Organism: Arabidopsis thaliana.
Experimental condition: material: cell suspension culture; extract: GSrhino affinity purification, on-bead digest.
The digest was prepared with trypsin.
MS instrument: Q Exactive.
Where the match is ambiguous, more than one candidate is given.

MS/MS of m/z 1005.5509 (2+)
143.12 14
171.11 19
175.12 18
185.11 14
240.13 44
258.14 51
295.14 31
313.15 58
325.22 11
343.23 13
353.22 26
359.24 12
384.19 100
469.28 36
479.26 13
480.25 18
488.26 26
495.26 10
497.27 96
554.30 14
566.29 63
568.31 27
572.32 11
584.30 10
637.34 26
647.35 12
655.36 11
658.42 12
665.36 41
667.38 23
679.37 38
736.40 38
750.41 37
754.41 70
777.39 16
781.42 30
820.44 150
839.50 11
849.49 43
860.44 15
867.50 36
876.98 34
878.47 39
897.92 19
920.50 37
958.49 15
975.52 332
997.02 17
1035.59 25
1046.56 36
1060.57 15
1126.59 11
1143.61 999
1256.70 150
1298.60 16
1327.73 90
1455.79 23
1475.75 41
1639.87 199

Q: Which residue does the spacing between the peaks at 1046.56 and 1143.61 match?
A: For a gap of 97.05, the match is proline (P), with residue mass 97.05.

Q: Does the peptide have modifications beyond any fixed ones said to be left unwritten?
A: No, none.

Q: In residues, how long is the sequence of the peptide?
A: Residues: 20.

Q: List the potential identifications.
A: AVSLPSQALPAPPPGHMAIR 99%

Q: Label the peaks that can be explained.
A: 175.12 -> y1; 359.24 -> y3; 781.42 -> y7; 878.47 -> y8; 975.52 -> y9; 1046.56 -> y10; 1143.61 -> y11; 1256.70 -> y12; 1327.73 -> y13; 1455.79 -> y14; 1639.87 -> y16; 820.44 -> y16²⁺; 876.98 -> y17²⁺; 920.50 -> y18²⁺; 171.11 -> b2; 258.14 -> b3; 754.41 -> b8; 867.50 -> b9; 1035.59 -> b11; 958.49 -> y9-NH3; 1126.59 -> y11-NH3; 240.13 -> b3-H2O; 353.22 -> b4-H2O; 665.36 -> b7-H2O; 736.40 -> b8-H2O; 849.49 -> b9-H2O; 143.12 -> a2; 839.50 -> a9; 295.14 -> PSQ-H2O internal; 313.15 -> PSQ internal; 384.19 -> PSQA internal; 497.27 -> PSQAL internal

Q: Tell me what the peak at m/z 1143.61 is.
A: m/z: 1143.61 | Ion: y11 | Description: the last 11 residues (PAPPPGHMAIR), charge 1+

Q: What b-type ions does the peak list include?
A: b2, b3, b8, b9 and b11.

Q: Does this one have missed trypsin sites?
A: Zero missed sites.

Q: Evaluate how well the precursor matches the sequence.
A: Taking 1005.5513 as the calculated m/z, the error equals -0.4 ppm.